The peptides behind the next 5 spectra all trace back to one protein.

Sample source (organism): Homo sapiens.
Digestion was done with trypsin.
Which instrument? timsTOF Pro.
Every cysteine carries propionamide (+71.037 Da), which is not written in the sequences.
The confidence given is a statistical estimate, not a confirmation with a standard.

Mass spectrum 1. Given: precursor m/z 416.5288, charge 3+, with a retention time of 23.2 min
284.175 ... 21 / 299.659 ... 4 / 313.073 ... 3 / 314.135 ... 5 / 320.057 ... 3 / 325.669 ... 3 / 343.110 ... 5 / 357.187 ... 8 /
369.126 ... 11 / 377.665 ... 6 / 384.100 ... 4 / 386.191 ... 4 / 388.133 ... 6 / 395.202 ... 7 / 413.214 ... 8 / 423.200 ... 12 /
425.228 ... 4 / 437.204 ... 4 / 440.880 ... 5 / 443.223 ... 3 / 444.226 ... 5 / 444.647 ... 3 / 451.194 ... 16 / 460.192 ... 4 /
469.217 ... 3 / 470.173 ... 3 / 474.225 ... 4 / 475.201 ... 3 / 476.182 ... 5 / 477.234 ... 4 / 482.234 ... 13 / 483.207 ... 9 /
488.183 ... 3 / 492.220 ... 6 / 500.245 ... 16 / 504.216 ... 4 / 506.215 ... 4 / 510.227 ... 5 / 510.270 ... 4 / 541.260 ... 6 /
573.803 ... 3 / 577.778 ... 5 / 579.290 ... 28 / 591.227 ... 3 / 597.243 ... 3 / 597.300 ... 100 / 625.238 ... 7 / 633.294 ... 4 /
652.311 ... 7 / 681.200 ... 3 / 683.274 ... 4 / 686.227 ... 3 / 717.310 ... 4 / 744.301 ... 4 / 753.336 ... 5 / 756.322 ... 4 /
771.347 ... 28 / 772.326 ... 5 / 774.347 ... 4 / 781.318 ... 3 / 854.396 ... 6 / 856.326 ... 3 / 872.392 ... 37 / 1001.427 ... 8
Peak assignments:
* 597.300 = y5
* 872.392 = y7
* 771.347 = y6
* 579.290 = y5-H2O
* 284.175 = y2
* 500.245 = y4
* 451.194 = int PSEH
* 482.234 = y4-H2O
* 413.214 = y3
* 1001.427 = y8
* 395.202 = y3-H2O
* 377.665 = y6-NH3²⁺
* 854.396 = y7-H2O
* 492.220 = y8-H2O²⁺
* 314.135 = int PSE
* 753.336 = y6-H2O
* 477.234 = b4
* 504.216 = int VETC
* 488.183 = int CPSE
Proposed sequence: FVETCPSEHK
Certainty: 0.99
Other contenders: none

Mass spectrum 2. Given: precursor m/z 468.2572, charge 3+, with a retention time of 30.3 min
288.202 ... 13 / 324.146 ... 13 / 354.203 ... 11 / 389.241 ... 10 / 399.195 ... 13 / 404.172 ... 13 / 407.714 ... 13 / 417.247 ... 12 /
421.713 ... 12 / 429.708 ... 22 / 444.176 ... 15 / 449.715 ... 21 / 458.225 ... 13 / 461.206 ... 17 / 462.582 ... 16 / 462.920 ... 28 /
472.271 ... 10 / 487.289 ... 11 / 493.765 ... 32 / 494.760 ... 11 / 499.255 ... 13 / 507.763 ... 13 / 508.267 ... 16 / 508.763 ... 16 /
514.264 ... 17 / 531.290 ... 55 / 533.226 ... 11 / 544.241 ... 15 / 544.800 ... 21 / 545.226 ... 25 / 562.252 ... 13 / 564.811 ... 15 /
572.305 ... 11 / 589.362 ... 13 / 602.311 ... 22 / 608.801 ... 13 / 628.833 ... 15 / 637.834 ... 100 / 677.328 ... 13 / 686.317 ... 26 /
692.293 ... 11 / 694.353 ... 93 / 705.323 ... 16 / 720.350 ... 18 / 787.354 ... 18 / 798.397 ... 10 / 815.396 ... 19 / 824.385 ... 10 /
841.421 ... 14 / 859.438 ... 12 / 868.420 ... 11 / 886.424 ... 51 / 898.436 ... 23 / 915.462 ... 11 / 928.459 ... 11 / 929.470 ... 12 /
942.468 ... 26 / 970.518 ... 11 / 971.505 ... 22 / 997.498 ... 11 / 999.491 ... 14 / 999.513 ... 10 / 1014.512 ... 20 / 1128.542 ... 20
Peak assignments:
* 637.834 = y11²⁺
* 898.436 = b8-NH3
* 602.311 = y10²⁺
* 449.715 = b8-NH3²⁺
* 544.800 = y9²⁺
* 1014.512 = b9
* 462.582 = precursor-NH3³⁺
* 508.267 = b9²⁺ M+1
* 628.833 = b11²⁺
* 458.225 = b8²⁺
* 407.714 = b7²⁺
* 507.763 = b9²⁺
* 399.195 = b7-NH3²⁺
* 499.255 = b9-NH3²⁺
* 589.362 = y5
* 997.498 = b9-NH3
* 487.289 = y8²⁺
* 915.462 = b8
* 389.241 = y3
Proposed sequence: KAN[Deamidated]DRLDTVLEK
Certainty: 0.98
Other contenders: none

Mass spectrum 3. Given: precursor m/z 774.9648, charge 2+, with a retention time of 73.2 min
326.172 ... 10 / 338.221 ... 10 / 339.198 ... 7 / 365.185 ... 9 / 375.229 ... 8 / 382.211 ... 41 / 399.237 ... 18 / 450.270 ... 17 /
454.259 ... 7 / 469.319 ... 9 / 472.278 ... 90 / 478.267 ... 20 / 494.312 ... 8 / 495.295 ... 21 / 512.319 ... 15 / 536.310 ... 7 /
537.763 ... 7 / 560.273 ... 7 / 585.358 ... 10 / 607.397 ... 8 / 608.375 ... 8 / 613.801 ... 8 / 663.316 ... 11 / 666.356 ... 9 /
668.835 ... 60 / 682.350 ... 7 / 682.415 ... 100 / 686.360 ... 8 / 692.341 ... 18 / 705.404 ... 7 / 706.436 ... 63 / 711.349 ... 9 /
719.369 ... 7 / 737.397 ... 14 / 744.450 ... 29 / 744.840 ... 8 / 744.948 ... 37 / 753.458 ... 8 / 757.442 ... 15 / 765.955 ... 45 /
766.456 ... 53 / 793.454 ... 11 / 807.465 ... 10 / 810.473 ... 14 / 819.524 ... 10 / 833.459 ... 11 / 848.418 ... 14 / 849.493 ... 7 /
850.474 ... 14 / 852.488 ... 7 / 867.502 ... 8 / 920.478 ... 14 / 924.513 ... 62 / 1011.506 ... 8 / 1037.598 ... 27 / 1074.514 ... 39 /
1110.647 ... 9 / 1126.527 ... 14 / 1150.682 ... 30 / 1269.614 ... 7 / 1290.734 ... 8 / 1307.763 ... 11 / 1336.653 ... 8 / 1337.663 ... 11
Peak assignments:
* 682.415 = y6
* 472.278 = y4
* 924.513 = y8
* 766.456 = precursor-NH3²⁺
* 765.955 = precursor-H2O²⁺
* 382.211 = b3-NH3
* 1150.682 = y10
* 1037.598 = y9
* 495.295 = b4-NH3
* 399.237 = b3
* 512.319 = b4
* 810.473 = y7
* 850.474 = b7-NH3
* 1307.763 = y11
* 793.454 = y7-NH3
* 326.172 = int LPD
* 585.358 = y5
* 867.502 = b7
* 608.375 = b5-NH3
* 375.229 = y3
* 1290.734 = y11-NH3
* 607.397 = b5-H2O
* 494.312 = b4-H2O
* 454.259 = y4-H2O
* 849.493 = b7-H2O
* 536.310 = int PLPDL
Proposed sequence: QLR[Deamidated]LINQPLPDLK
Certainty: 0.90
Other contenders: none

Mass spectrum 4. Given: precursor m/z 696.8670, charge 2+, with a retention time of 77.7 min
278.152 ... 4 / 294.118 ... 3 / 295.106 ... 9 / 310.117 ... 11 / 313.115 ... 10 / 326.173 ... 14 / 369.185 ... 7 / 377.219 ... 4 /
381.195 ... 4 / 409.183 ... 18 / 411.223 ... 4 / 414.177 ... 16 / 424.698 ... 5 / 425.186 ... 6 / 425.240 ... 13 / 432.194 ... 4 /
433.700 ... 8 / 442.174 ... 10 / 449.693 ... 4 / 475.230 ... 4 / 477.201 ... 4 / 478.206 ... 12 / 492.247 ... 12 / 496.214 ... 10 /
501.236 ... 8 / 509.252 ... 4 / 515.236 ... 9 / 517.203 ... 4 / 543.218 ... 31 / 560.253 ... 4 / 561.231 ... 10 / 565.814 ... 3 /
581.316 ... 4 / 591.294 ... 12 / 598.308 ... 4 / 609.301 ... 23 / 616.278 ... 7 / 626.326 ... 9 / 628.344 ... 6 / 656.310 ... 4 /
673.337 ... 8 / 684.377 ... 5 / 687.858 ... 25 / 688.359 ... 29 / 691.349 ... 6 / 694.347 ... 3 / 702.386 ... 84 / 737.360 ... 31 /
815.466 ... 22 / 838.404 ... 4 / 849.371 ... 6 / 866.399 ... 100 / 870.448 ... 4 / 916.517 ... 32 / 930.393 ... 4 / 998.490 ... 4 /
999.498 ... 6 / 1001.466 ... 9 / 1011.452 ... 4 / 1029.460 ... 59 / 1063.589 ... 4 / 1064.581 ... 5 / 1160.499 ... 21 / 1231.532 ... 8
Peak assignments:
* 702.386 = y6
* 916.517 = y8
* 688.359 = precursor-NH3²⁺
* 687.858 = precursor-H2O²⁺
* 815.466 = y7
* 326.173 = int PLD
* 425.240 = int PLDV
* 492.247 = y4
* 561.231 = b6-NH3
* 313.115 = b4-NH3
* 673.337 = b7-H2O
* 691.349 = b7
* 684.377 = y6-H2O
* 377.219 = y3
* 560.253 = b6-H2O
* 998.490 = b10-H2O
* 278.152 = y2
* 477.201 = b5
* 1063.589 = y9
* 475.230 = y4-NH3
Proposed sequence: QGGSFTLPLDVMK
Certainty: 0.99
Other contenders: none

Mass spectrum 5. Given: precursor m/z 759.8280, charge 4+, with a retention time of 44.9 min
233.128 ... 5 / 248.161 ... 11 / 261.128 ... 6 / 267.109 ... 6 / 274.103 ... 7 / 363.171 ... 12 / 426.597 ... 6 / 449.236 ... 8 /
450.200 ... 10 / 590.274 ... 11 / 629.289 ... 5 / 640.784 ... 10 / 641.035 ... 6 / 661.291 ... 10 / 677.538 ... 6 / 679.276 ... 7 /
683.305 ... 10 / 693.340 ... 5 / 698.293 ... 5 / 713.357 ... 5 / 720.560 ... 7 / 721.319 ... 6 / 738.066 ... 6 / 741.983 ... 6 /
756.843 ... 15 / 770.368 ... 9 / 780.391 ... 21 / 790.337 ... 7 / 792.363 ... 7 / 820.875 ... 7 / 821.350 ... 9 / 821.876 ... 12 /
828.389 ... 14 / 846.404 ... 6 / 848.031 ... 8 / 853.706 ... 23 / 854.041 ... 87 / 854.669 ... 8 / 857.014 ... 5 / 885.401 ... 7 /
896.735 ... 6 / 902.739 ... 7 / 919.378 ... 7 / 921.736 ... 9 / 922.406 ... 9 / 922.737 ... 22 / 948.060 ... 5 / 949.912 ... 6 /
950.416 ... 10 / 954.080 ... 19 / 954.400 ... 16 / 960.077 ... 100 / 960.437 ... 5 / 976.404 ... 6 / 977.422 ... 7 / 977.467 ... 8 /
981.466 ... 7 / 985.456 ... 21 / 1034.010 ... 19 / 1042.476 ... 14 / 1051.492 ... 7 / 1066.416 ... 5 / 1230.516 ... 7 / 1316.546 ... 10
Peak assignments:
* 960.077 = y26³⁺
* 853.706 = y23³⁺
* 985.456 = y9
* 756.843 = y14²⁺
* 1042.476 = y10
* 590.274 = y11²⁺
* 248.161 = y2
* 683.305 = y13²⁺
* 950.416 = y18²⁺ M+1
* 450.200 = int QGTY
* 661.291 = int PYRED
* 921.736 = y25³⁺
* 821.350 = y22³⁺
* 770.368 = y7
* 449.236 = y4
* 820.875 = y16²⁺
* 790.337 = int PYREDE
* 792.363 = y15²⁺
* 902.739 = y24³⁺
* 274.103 = b3
* 885.401 = y17²⁺
* 949.912 = y18²⁺
* 738.066 = y27⁴⁺
* 713.357 = y6
Proposed sequence: SAN[Deamidated]GFPYREDEEGAFGEHGSQGTYSNTK
Certainty: 0.85
Other contenders: SANGFPYREDEEGAFGEHGSQGTYSNTK via the M+1 peak - 0.05
Deamidation and a 13C precursor both add about 1 Da.

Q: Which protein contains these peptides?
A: Microtubule-associated protein 2 (MAP2, P11137).